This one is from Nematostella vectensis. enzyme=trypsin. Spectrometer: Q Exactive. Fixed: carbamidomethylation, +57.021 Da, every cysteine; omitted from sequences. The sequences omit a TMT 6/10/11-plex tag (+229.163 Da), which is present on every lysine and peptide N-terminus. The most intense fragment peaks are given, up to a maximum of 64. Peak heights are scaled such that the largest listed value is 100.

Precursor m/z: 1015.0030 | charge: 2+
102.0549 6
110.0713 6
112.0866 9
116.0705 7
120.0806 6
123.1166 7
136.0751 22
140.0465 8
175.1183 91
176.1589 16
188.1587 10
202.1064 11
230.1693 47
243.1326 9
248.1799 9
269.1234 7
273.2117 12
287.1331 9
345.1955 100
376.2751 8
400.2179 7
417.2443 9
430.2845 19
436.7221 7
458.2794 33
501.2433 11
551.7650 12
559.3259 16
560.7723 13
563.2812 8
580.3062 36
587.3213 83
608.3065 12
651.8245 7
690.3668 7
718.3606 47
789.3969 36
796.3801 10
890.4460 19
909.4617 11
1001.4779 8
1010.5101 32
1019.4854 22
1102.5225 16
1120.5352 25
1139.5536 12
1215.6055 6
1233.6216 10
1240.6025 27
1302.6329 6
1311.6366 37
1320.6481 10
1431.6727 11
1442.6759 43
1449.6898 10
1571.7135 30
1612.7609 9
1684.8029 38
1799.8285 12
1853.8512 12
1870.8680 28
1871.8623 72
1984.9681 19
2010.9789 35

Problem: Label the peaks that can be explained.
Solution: 102.0549 (Imm-E) | 112.0866 (Imm-R-NH3) | 136.0751 (Imm-Y) | 175.1183 (y1) | 230.1693 (cleaved tag) | 243.1326 (internal-LE) | 287.1331 (y2-NH3) | 345.1955 (b1) | 400.2179 (y3-NH3) | 417.2443 (y3) | 430.2845 (a2) | 458.2794 (b2) | 559.3259 (a3) | 563.2812 (y4-NH3) | 580.3062 (y4) | 587.3213 (b3) | 690.3668 (a4) | 718.3606 (b4) | 789.3969 (b5) | 796.3801 (y6) | 890.4460 (b6) | 909.4617 (y7) | 1001.4779 (b7-H2O) | 1010.5101 (y8) | 1019.4854 (b7) | 1102.5225 (b8-H2O) | 1120.5352 (b8) | 1139.5536 (y9) | 1215.6055 (b9-H2O) | 1233.6216 (b9) | 1240.6025 (y10) | 1302.6329 (b10-H2O) | 1311.6366 (y11) | 1320.6481 (b10) | 1431.6727 (b11-H2O) | 1442.6759 (y12) | 1449.6898 (b11) | 1571.7135 (y13) | 1612.7609 (b12) | 1684.8029 (y14)

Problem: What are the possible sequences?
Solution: DLEMATETLSEYLER (almost certain)

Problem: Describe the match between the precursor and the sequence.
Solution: Referenced to the computed m/z of 1015.0035, the error is -0.5 ppm.

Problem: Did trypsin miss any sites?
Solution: No.

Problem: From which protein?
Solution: RBR-type E3 ubiquitin transferase (NEMVEDRAFT_v1g235509, A7SI45), residues 450 to 464.